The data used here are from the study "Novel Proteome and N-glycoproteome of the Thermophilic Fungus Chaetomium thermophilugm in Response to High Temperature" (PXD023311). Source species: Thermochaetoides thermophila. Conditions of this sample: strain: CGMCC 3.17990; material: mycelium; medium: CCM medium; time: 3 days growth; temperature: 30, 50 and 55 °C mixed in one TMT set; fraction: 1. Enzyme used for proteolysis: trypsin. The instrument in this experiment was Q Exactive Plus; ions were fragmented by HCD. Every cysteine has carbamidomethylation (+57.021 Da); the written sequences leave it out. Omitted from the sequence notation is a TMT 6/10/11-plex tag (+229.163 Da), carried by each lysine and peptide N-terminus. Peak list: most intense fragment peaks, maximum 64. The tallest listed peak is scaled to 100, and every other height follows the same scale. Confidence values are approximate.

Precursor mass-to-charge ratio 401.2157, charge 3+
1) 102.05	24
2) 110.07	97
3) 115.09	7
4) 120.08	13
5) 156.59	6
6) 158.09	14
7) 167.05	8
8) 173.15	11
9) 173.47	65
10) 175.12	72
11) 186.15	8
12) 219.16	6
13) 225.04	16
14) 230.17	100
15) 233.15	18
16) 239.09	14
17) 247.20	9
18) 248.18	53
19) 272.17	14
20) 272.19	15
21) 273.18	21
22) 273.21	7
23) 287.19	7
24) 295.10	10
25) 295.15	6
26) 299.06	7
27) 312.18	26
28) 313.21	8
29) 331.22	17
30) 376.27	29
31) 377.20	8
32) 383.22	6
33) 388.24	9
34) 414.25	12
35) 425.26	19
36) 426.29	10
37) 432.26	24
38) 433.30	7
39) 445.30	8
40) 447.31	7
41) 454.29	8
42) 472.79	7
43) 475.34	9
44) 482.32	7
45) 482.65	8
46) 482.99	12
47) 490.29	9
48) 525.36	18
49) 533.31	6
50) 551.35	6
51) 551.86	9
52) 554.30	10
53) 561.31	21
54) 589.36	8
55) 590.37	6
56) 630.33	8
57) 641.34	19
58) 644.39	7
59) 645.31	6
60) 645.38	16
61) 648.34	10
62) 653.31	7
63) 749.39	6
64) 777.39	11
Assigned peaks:
102.05: immonium E
110.07: immonium H
156.59: y2++
158.09: y1-NH3
175.12: y1
230.17: whole tag
295.15: y2-NH3
312.18: y2
331.22: b1
414.25: b2-H2O
425.26: y3
432.26: b2
533.31: a3
554.30: y4
561.31: b3
630.33: b4-H2O
641.34: y5
648.34: b4
749.39: a5
777.39: b5
Shortlist:
- TTESQ(deam)LHR	0.99
Modifications: deamidation on Q5; Elemental formula: C47[13C]4H85N14[15N]O18; Calculated monoisotopic mass: 1200.6302 Da; Share of listed intensity explained: 48%; Bonds covered: 7 of 7; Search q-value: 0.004; Order not shown by the fragments: none